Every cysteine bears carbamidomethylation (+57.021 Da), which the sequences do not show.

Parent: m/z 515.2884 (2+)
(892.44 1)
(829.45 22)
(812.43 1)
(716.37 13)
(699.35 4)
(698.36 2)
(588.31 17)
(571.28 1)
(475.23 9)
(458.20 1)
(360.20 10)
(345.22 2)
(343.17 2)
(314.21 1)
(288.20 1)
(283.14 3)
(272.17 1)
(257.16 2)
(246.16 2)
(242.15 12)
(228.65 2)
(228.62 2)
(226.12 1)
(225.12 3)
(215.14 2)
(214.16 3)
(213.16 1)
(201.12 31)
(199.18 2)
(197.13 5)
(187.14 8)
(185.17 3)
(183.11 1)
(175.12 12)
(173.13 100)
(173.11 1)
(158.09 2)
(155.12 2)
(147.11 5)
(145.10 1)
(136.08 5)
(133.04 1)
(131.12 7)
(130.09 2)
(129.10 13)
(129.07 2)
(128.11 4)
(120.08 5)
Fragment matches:
ion	m/z
y1 +R	175.12
y2 +A	246.16
y3 +N	360.20
y4 +D	475.23
y5 +I	588.31
y6 +Q	716.37
y7 +L	829.45
b2 +TV	201.12
b3 +L	314.21
y1-NH3	158.09
y3-NH3	343.17
y4-NH3	458.20
y5-NH3	571.28
y6-H2O	698.36
y6-NH3	699.35
y7-NH3	812.43
b2-H2O	183.11
a2	173.13
int VL-CO	185.17
int VL	213.16
int LQ-CO	214.16
int LQ	242.15
Peptide matches:
  TVLQIDNAR [99%]
Modifications: none | Formula: C43H76N14O15 | Calculated monoisotopic mass: 1028.5615 Da | Error: +0.8 ppm | Backbone bonds with an ion: 7 of 8 | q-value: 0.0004 | From protein: Keratin 18 (KRT18, A0A8V1A2T7) | Residues: 151-159 | Species: Gallus gallus | Neutral mass: 1028.562 Da | Residues the ladder does not order: T1-V2

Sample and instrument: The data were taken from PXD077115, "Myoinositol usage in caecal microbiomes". Taxon: Gallus gallus. Sample details: material: enrichment culture cell pellet from caecal digesta; treatment: 13C-labelled myo-inositol, 1 mM; dose: 1 mM; time: 8 hour incubation; medium: anaerobic minimal medium, 39 °C. Protein digestion was performed with trypsin. Spectra were acquired by HCD fragmentation; the instrument was Q Exactive HF.